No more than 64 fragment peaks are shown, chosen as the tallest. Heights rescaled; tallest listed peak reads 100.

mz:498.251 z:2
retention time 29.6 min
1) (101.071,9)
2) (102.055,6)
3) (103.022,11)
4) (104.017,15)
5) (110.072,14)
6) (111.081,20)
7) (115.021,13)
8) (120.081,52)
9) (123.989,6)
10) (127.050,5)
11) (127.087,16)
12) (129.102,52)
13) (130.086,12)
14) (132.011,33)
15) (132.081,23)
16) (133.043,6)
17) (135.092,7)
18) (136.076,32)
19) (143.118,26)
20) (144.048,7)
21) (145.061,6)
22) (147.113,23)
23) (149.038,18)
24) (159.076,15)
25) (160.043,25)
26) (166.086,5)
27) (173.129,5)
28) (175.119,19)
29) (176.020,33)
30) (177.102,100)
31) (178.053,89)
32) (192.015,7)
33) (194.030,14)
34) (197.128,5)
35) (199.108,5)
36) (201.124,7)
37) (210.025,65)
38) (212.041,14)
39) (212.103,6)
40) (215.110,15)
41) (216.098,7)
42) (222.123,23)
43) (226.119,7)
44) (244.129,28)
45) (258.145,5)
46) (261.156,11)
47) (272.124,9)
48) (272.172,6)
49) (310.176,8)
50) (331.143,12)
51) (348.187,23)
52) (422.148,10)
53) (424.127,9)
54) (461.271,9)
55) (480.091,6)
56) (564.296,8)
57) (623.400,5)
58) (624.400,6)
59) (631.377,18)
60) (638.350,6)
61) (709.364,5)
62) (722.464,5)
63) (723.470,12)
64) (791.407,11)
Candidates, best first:
* (cam)-FC(cam)GLISNK [0.90]
Modified residues: carbamidomethylation on the N-terminus and carbamidomethylation on C2 | Molecular formula: C43H70N12O13S | Matched intensity: 34% | Backbone bonds with an ion: 7 of 7 | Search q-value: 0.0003 | Precursor neutral mass: 994.487 Da
Assignments: immonium F = 120.081; y1-H2O = 129.102; y1-NH3 = 130.086; immonium C(cam) = 133.043; y1 = 147.113; a1 = 177.102; y2-NH3 = 244.129; y2 = 261.156; int(C(cam)GL) = 331.143; y3 = 348.187; b3 = 422.148; y4 = 461.271; y6 = 631.377; y7 = 791.407

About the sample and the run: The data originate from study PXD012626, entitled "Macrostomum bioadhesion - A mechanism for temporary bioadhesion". The sample analysed here came from Macrostomum lignano. Proteins were proteolysed with trypsin. Instrument = Q Exactive; fragmentation = HCD.